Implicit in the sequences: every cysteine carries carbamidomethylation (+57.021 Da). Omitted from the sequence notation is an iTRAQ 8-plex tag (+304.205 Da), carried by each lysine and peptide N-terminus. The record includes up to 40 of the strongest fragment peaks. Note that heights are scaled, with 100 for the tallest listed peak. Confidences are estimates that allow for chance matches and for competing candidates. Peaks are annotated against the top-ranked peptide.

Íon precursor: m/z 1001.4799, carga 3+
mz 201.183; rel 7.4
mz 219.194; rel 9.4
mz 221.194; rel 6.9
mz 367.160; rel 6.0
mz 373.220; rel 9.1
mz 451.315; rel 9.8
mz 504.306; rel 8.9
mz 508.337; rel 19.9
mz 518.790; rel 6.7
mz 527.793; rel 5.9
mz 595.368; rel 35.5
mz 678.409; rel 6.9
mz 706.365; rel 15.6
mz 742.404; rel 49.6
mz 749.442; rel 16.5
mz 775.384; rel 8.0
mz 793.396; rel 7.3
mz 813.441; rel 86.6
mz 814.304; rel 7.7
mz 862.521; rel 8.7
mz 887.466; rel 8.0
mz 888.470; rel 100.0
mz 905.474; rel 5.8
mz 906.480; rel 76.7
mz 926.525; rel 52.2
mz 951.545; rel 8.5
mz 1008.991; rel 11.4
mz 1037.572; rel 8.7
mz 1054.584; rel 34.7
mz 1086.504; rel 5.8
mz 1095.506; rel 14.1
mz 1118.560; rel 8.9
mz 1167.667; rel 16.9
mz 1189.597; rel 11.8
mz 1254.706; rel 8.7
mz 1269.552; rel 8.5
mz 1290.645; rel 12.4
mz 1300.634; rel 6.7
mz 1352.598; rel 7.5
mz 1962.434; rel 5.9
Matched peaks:
- 451.315: y1
- 504.306: b2
- 508.337: y2
- 518.790: y7-H2O 2+
- 527.793: y7 2+
- 595.368: y3
- 678.409: y4-CH4SO
- 706.365: b4
- 742.404: y4
- 749.442: y5-CH4SO
- 775.384: b5-H2O
- 793.396: b5
- 813.441: y5
- 862.521: y6-CH4SO
- 888.470: b6-H2O
- 906.480: b6
- 926.525: y6
- 1054.584: y7
- 1118.560: b8
- 1167.667: y8
- 1189.597: b9
- 1254.706: y9
- 1290.645: b10
ID: AQSDSIPDATS(+79.97)GM(+15.99)SSLQLAM(+15.99)SGK (45%); else AQSDSIPDATSGM(+15.99)S(+79.97)SLQLAM(+15.99)SGK (40%); else AQSDSIPDATSGM(+15.99)SS(+79.97)LQLAM(+15.99)SGK (10%)

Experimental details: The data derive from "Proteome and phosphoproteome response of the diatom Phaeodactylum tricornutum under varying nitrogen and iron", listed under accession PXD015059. The specimen is from Phaeodactylum tricornutum. The sample: material: cells; fraction: fraction 1. Source instrument: LTQ Orbitrap Velos.